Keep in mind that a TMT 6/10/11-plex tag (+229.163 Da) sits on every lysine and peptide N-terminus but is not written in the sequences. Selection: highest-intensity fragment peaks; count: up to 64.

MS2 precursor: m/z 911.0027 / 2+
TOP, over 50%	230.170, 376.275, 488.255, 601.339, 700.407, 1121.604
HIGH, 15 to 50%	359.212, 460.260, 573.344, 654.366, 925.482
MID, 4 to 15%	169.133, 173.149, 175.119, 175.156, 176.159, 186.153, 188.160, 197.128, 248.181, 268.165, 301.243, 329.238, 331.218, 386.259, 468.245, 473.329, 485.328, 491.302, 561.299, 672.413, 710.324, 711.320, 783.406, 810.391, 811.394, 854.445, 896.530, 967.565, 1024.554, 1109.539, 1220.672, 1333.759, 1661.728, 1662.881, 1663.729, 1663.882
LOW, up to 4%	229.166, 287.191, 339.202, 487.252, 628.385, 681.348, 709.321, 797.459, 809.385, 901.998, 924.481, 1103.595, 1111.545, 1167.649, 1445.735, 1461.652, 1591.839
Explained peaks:
169.133  int VP-CO
197.128  int VP
230.170  whole tag
268.165  int PVA
331.218  a1
339.202  int PVAA
359.212  b1
376.275  y1
460.260  a2
468.245  int PVAAE
488.255  b2
491.302  y2
573.344  a3
601.339  b3
654.366  y3
672.413  a4
700.407  b4
783.406  y4
797.459  b5
854.445  y5
896.530  b6
901.998  p-H2O++
925.482  y6
967.565  b7
1024.554  y7
1103.595  y8-H2O
1121.604  y8
1167.649  b9
1220.672  y9
1333.759  y10
1445.735  b11
Candidate: EEIVPVAAEYDK - 0.99
PTMs: only the fixed ones | Precursor error: -3.6 ppm | Intensity explained: 78% | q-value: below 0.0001 | From protein: Medium-chain specific acyl-CoA dehydrogenase, mitochondrial (ACADM, A0A3Q2HVF7) | Position in protein: 64-75 | Taxon: Equus caballus | Order not fixed by the main ion series: none

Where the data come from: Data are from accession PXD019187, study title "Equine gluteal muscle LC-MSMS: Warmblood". Organism of origin: Equus caballus. Experimental condition: strain: Warmblood; material: gluteus medius muscle; mixed groups: myofibrillar myopathy and control horses in one TMT10 set; extract: RIPA buffer protein extract, tryptic peptides. Digested with trypsin. MS instrument: Q Exactive HF.